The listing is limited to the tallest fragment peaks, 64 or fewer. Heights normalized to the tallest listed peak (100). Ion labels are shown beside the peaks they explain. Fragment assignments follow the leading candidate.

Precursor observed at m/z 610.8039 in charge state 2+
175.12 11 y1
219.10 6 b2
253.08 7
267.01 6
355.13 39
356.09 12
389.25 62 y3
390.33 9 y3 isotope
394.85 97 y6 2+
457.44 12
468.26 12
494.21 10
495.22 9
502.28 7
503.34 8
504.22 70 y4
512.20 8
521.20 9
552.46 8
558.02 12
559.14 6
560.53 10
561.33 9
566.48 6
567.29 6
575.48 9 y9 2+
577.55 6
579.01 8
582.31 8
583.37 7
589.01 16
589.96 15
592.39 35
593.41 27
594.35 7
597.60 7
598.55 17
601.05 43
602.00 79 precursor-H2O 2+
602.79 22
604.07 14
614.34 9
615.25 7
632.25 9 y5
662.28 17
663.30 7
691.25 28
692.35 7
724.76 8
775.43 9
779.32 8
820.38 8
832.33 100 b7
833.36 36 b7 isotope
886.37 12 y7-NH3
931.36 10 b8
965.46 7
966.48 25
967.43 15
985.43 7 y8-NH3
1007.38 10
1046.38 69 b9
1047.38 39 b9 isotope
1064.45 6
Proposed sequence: AFVDRQDVDR (confident, 99%)
Calculated monoisotopic mass: 1219.5945 Da
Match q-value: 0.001
Observed mass: 1219.593 Da
Residues whose order the peaks leave open: V3-D4

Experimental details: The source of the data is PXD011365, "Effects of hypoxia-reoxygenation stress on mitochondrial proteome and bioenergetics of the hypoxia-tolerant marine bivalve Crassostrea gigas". The sample material stems from Magallana gigas. The sample: material: gill mitochondria; extract: phosphoprotein-enriched mitochondrial proteins. Peptides were generated by digestion with trypsin. Fragmentation | CID. Fragment masses are of low resolution, good to about 0.5 m/z.